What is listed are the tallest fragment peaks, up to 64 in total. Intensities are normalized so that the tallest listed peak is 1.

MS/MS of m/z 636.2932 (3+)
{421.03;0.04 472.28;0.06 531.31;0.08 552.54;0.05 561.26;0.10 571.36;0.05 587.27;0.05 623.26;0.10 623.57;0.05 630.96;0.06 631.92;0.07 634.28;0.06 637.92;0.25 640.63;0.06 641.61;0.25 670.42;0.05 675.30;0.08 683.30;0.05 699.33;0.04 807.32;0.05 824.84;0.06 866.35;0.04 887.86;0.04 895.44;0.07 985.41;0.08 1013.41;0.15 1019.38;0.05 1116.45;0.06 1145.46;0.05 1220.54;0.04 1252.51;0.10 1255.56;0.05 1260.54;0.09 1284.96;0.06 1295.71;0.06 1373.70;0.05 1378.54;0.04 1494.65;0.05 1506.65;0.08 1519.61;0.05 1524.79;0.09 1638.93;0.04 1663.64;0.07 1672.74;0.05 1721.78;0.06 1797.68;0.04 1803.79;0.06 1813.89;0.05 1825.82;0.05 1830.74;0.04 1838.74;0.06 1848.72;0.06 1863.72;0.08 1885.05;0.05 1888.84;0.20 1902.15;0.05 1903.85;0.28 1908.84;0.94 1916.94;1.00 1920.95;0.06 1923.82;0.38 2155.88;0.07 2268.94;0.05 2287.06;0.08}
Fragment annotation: 531.31 -> y5, 1506.65 -> y13, 1721.78 -> y15 +TN, 866.35 -> b8, 1013.41 -> b9 +F, 985.41 -> a9
Hits:
#1 NATNVEQAFMTMAAEIK with a potassium ion in place of a proton (+37.956 Da) (unlocalised) - 30%

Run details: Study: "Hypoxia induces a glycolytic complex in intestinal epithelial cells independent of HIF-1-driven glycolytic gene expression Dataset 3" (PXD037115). Derived from Homo sapiens. Experimental condition: strain: Caco-2; material: cells. Peptides were produced with trypsin as the protease. Spectra from Q Exactive. Where isotope peaks gave a fragment's charge, it was converted to its singly charged m/z.